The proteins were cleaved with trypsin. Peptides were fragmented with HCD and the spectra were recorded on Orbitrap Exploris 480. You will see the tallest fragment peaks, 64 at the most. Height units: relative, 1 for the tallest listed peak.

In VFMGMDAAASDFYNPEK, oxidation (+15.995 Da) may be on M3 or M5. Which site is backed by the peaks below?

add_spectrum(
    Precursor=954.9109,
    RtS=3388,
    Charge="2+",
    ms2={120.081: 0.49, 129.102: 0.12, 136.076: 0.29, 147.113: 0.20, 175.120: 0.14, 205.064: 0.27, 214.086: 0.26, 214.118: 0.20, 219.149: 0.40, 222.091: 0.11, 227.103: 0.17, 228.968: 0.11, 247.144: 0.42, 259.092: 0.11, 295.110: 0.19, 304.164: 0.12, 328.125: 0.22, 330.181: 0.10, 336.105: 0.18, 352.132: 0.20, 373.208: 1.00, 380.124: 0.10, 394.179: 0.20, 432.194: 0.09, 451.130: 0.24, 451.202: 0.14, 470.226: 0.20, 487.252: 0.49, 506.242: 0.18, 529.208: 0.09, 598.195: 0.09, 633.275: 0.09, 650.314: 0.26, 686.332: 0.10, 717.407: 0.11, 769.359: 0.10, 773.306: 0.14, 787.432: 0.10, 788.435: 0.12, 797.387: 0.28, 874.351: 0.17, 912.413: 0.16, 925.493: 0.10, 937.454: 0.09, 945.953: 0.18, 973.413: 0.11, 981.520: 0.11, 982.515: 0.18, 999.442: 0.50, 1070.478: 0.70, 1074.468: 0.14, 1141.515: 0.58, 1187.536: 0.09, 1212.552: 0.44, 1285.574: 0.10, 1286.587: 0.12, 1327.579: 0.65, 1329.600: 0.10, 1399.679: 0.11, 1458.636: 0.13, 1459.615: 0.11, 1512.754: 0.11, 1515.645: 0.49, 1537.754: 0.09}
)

Fits M3, not M5: b3 at 394.179, b4 at 451.202 and y14 at 1515.645. M3 bears the modification, and the peptide is VFM[Oxidation]GMDAAASDFYNPEK.

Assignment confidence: firm, 99%
Ion assignments: 147.113 (y1), 373.208 (y3), 487.252 (y4), 650.314 (y5), 797.387 (y6), 912.413 (y7), 999.442 (y8), 1070.478 (y9), 1141.515 (y10), 1212.552 (y11), 1327.579 (y12), 1515.645 (y14), 247.144 (b2), 394.179 (b3), 451.202 (b4), 129.102 (y1-H2O), 470.226 (y4-NH3), 330.181 (b3-CH4SO), 219.149 (a2), 205.064 (M[Oxidation]G internal), 214.118 (AAA internal), 227.103 (PE internal), 295.110 (FM[Oxidation] internal), 336.105 (M[Oxidation]GM internal), 352.132 (FM[Oxidation]G internal), 451.130 (M[Oxidation]GMD internal), 120.081 (immonium F), 136.076 (immonium Y)